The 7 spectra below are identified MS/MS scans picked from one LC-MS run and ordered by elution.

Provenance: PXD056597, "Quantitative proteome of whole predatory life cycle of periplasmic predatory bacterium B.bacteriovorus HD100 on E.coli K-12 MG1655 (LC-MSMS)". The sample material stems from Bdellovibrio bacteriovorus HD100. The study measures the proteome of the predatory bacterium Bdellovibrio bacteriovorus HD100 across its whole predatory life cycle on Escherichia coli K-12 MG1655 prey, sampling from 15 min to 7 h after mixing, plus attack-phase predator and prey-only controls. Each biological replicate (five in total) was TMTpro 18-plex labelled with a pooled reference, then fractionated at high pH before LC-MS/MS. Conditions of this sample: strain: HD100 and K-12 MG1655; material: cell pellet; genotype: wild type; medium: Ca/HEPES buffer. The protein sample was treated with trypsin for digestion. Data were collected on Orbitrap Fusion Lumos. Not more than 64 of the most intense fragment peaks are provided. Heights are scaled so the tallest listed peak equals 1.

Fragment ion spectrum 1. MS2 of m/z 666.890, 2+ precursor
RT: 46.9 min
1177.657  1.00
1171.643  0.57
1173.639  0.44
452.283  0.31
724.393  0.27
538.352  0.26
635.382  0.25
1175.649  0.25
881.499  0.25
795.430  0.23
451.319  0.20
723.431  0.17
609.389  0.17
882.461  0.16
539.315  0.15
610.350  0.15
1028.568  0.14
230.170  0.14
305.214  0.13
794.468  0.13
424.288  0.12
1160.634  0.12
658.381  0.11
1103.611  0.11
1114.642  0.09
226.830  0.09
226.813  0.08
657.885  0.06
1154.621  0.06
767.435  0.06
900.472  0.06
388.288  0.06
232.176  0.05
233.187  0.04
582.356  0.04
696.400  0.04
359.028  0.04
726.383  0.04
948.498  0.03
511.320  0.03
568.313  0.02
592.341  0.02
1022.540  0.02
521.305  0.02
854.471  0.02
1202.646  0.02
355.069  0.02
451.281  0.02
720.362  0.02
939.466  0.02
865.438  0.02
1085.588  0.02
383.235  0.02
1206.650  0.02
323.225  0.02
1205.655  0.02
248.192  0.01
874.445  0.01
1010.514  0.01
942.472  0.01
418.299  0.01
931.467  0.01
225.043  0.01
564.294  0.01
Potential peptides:
* [+304.2071]-FSANASK[+304.2071] 0.99
Formula: C47[13C]14H99N11[15N]4O17 | Calculated monoisotopic mass: 1331.7694 Da | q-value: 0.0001 | Taxon: Bdellovibrio bacteriovorus
Annotation: b1 = 452.283; b4 = 724.393; y2 = 538.352; y6 = 881.499; b5 = 795.430; y1 = 451.319; y4 = 723.431; y3 = 609.389; b6 = 882.461; b2 = 539.315; b3 = 610.350; whole tag = 305.214; y5 = 794.468; a1 = 424.288; parent-NH3(2+) = 658.381; parent-H2O(2+) = 657.885; a5 = 767.435; a3 = 582.356; a4 = 696.400; a2 = 511.320; b3-H2O = 592.341; b2-H2O = 521.305; a6 = 854.471; b6-NH3 = 865.438

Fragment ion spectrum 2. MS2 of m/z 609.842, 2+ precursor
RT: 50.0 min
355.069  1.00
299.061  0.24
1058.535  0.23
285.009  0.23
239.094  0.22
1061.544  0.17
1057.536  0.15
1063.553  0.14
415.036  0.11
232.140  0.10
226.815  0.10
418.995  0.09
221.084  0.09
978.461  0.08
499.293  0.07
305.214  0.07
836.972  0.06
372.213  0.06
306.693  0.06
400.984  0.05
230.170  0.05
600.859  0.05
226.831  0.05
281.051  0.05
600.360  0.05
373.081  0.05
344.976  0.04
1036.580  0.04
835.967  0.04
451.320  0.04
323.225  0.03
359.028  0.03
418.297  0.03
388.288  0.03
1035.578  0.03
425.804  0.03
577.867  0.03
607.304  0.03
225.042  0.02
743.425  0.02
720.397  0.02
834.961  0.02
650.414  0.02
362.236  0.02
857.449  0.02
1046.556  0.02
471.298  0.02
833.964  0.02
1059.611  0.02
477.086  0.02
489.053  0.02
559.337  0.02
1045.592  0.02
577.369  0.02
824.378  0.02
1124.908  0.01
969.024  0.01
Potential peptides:
* [+304.2071]-GHIMIMGR 0.90
Formula: C46[13C]7H92N14[15N]2O12S2 | Calculated monoisotopic mass: 1217.6698 Da | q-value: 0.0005 | Taxon: Bdellovibrio bacteriovorus
Annotation: y2 = 232.140; b2 = 499.293; whole tag = 305.214; b4(2+) = 372.213; y5 = 607.304; b4 = 743.425; y6 = 720.397; b1 = 362.236; y7 = 857.449; a2 = 471.298

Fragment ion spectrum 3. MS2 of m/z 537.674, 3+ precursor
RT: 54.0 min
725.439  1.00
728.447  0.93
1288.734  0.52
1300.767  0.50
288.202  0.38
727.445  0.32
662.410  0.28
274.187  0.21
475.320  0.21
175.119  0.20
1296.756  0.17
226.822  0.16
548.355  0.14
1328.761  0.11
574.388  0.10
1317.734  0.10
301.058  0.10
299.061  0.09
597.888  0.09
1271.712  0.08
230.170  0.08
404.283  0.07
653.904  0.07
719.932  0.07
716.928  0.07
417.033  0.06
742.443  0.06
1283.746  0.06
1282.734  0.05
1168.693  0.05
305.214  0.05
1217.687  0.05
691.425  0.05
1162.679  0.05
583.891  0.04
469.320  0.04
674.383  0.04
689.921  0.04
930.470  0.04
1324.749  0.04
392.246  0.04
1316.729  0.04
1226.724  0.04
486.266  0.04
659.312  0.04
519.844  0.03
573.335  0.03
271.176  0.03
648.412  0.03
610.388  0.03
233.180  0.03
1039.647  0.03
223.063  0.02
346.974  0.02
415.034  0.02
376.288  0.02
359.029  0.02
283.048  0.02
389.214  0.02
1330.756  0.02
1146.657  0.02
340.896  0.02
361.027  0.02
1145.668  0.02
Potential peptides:
* [+304.2071]-SLK[+304.2071]TGVELR 0.99
Formula: C59[13C]14H129N15[15N]4O20 | Calculated monoisotopic mass: 1610.0012 Da | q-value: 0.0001 | Taxon: Bdellovibrio bacteriovorus
Annotation: y2 = 288.202; b7(2+) = 662.410; y1 = 175.119; b5(2+) = 548.355; b6(2+) = 597.888; whole tag = 305.214; b3(2+) = 469.320; y6 = 674.383; b1 = 392.246; b4(2+) = 519.844; y5 = 573.335; y2-NH3 = 271.176; y8(2+) = 610.388

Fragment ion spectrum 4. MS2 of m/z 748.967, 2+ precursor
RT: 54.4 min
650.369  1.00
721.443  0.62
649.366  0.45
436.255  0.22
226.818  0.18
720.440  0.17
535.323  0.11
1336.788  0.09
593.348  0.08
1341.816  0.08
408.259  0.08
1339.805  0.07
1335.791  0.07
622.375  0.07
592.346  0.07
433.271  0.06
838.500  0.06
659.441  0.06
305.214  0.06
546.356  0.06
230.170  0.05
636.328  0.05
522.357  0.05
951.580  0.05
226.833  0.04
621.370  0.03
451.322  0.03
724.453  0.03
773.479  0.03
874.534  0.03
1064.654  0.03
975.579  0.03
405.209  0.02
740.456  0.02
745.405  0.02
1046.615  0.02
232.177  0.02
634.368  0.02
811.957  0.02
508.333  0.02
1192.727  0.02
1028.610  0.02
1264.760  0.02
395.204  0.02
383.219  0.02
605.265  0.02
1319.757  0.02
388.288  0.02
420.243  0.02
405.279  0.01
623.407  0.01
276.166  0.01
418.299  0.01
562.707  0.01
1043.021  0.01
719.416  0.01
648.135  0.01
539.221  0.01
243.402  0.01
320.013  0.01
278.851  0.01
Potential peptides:
* [+304.2071]-QLINTTAK[+304.2071] 0.90
Formula: C54[13C]14H119N13[15N]4O19 | Calculated monoisotopic mass: 1495.9219 Da | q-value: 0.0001 | Taxon: Bdellovibrio bacteriovorus
Annotation: b1 = 433.271; y5 = 838.500; b3 = 659.441; whole tag = 305.214; b2 = 546.356; y2 = 522.357; y6 = 951.580; y1 = 451.322; y4 = 724.453; b4 = 773.479; b5 = 874.534; y7 = 1064.654; b6 = 975.579; parent-NH3(2+) = 740.456; b7 = 1046.615; b7-H2O = 1028.610; a1 = 405.279; y3 = 623.407

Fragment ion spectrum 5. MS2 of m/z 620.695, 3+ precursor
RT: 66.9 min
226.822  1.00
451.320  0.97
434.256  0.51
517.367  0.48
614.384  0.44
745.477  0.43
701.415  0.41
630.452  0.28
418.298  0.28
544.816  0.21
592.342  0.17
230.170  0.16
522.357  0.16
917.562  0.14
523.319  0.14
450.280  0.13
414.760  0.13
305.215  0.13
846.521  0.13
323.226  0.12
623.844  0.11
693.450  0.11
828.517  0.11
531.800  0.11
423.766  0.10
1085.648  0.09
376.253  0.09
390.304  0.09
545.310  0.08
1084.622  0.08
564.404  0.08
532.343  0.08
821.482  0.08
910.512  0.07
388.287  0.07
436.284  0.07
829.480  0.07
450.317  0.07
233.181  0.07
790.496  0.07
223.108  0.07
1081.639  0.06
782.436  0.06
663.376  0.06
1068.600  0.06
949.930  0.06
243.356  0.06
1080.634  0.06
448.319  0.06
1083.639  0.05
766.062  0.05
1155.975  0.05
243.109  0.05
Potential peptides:
* [+304.2071]-IVLDTANGASYK[+304.2071] 0.99
Formula: C71[13C]14H140N16[15N]4O25 | Calculated monoisotopic mass: 1859.0650 Da | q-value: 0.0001 | Taxon: Bdellovibrio bacteriovorus
Annotation: y1 = 451.320; b2 = 517.367; y2 = 614.384; b4 = 745.477; y3 = 701.415; b3 = 630.452; b1 = 418.298; b6 = 917.562; whole tag = 305.215; b5 = 846.521; b5-H2O = 828.517; a1 = 390.304; y5 = 829.480; ANG internal = 243.109

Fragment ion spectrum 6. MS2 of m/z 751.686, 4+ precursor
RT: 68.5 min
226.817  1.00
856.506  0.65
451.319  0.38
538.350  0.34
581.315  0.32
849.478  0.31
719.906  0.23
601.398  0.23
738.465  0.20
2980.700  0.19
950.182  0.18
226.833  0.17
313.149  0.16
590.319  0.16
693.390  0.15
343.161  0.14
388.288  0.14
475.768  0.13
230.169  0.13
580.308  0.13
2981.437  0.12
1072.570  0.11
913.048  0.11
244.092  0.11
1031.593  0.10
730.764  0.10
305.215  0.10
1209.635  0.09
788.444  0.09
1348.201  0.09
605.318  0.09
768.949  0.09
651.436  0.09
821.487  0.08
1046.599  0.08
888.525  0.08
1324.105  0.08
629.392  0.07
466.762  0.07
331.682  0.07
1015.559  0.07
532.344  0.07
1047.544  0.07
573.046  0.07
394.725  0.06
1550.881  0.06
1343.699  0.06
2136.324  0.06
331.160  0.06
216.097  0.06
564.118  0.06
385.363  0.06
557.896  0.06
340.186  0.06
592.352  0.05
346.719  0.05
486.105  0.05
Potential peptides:
* [+304.2071]-GM[+15.9949]ALGVTQTLPEK[+304.2071]ESVSLSK[+304.2071] 0.90
Formula: C113[13C]21H230N26[15N]6O41S | Calculated monoisotopic mass: 3002.7144 Da | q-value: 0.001 | Taxon: Bdellovibrio bacteriovorus
Annotation: y10(2+) = 856.506; y1 = 451.319; y2 = 538.350; b6 = 849.478; y4 = 738.465; TQT-H2O internal = 313.149; b4 = 693.390; b3 = 580.308; y11(2+) = 913.048; whole tag = 305.215; PEK[+304.2071]E internal = 788.444; y3 = 651.436; a6 = 821.487; b4-CH4SO = 629.392; TQT internal = 331.160; LPE internal = 340.186

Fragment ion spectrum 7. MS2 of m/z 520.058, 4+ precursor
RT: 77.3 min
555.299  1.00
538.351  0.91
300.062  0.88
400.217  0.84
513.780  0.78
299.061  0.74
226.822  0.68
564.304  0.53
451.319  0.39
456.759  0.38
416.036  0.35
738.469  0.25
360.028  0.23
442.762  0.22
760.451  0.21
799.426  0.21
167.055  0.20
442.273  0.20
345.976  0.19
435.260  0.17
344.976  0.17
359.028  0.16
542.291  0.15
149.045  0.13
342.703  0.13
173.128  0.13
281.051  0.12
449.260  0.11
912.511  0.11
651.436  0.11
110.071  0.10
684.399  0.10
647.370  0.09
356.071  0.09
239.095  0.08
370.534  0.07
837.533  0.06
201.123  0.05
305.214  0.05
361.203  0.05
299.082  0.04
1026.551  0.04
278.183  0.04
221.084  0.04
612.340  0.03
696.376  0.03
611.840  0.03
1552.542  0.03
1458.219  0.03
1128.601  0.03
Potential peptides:
* [+304.2071]-HLEDLNTLVSLSK[+304.2071] 0.99
Formula: C80[13C]14H159N19[15N]4O28 | Calculated monoisotopic mass: 2076.2076 Da | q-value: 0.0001 | Taxon: Bdellovibrio bacteriovorus
Annotation: b7-H2O(2+) = 555.299; y2 = 538.351; b4(2+) = 400.217; b6(2+) = 513.780; b7(2+) = 564.304; y1 = 451.319; b5(2+) = 456.759; y4 = 738.469; b4 = 799.426; b1 = 442.273; b3(2+) = 342.703; SL-CO internal = 173.128; b5 = 912.511; y3 = 651.436; imm H = 110.071; b3 = 684.399; y5 = 837.533; SL internal = 201.123; whole tag = 305.214; b6 = 1026.551; b2(2+) = 278.183; b8-H2O(2+)+i = 612.340; b8-H2O(2+) = 611.840